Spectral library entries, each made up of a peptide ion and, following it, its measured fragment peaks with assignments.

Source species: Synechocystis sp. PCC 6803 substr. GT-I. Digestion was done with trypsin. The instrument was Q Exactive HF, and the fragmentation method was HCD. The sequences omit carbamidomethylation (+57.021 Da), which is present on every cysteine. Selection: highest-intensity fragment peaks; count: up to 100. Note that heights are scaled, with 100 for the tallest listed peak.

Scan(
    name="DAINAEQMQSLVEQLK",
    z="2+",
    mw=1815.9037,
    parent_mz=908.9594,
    ions=[(1528.740,7),(1517.764,57,"y13"),(1500.738,15,"y13-NH3"),(1403.722,59,"y12"),(1386.700,7,"y12-NH3"),(1368.681,4),(1332.684,95,"y11"),(1315.668,15,"y11-NH3"),(1314.675,15,"y11-H2O"),(1297.643,5),(1203.642,82,"y10"),(1186.616,41,"y10-NH3"),(1185.637,9,"y10-H2O"),(1075.583,100,"y9"),(1061.484,8),(1058.560,5,"y9-NH3"),(1057.557,5),(1001.444,5,"b9"),(998.485,11),(997.486,11),(984.551,5),(984.431,4),(944.542,64,"y8"),(927.518,26,"y8-NH3"),(926.530,10,"y8-H2O"),(873.378,16,"b8"),(856.356,5,"b8-NH3"),(855.366,5,"b8-H2O"),(816.482,80,"y7"),(816.395,8),(742.339,11,"b7"),(729.451,29,"y6"),(725.307,9,"b7-NH3"),(702.289,4),(616.366,56,"y5"),(614.278,16,"b6"),(597.251,13,"b6-NH3"),(596.267,6,"b6-H2O"),(593.319,6,"y10-H2O(2+)"),(586.285,4,"a6"),(574.231,7),(569.256,6),(557.295,4),(532.249,4),(517.298,81,"y4"),(501.194,10),(499.287,14,"y4-H2O"),(485.236,48,"b5"),(484.168,9),(470.261,4,"internal LVEQ"),(468.209,15,"b5-NH3"),(467.225,5,"b5-H2O"),(457.240,7,"a5"),(448.218,6),(443.188,12,"internal NAEQ"),(440.213,12),(428.215,7,"internal INAE"),(426.162,5),(414.198,25,"b4"),(411.189,6),(397.171,9,"b4-NH3"),(388.255,34,"y3"),(388.166,5,"internal QMQ"),(383.192,7),(372.151,26),(371.229,15,"y3-NH3"),(371.139,5),(370.245,10,"y3-H2O"),(369.177,7),(357.177,7,"internal VEQ"),(355.125,6),(329.146,7,"internal AEQ"),(327.166,7),(326.171,9),(315.130,23,"internal NAE"),(301.114,9),(300.155,46,"b3"),(299.172,15,"internal AIN"),(298.104,6),(282.145,8,"b3-H2O"),(272.160,11,"a3"),(260.197,26,"y2"),(260.107,4,"internal QM"),(258.109,14,"internal EQ"),(255.135,5),(254.150,7),(240.098,7,"internal EQ-H2O"),(228.135,34,"internal IN"),(213.087,8),(201.123,4,"internal SL"),(201.087,5,"internal AE"),(187.072,41,"b2"),(186.087,32,"internal NA"),(185.128,5,"internal AI"),(159.092,8),(159.076,18,"a2"),(158.092,10,"internal NA-CO"),(147.113,24,"y1"),(130.086,10,"y1-NH3"),(129.102,8,"y1-H2O")]
)
Posterior probability: 99%

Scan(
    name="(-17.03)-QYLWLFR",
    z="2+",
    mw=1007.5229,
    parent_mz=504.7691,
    ions=[(734.434,8,"y5"),(621.351,68,"y4"),(604.325,1,"y4-NH3"),(574.266,16,"b4"),(546.272,6,"a4"),(435.272,100,"y3"),(418.245,3,"y3-NH3"),(400.234,3),(388.186,6,"b3"),(360.193,2,"a3"),(322.187,43,"y2"),(311.179,1,"y4(2+)"),(305.161,7,"y2-NH3"),(302.666,14,"y4-NH3(2+)"),(300.171,12,"internal LW"),(275.103,3,"b2"),(272.175,8,"internal LW-CO"),(261.160,2,"internal LF"),(247.108,15,"a2"),(233.165,4,"internal LF-CO"),(190.098,2),(187.087,7),(177.112,3),(175.119,28,"y1"),(170.060,3),(169.086,3),(159.092,96,"immonium W"),(158.093,2,"y1-NH3"),(141.102,6),(136.076,6,"immonium Y"),(133.086,8),(132.081,4),(130.065,2),(120.081,5,"immonium F"),(108.045,1),(102.068,2),(89.060,9),(87.045,2),(86.097,96,"immonium L/I"),(80.055,1),(73.029,3),(70.066,2)]
)
Posterior probability: 99%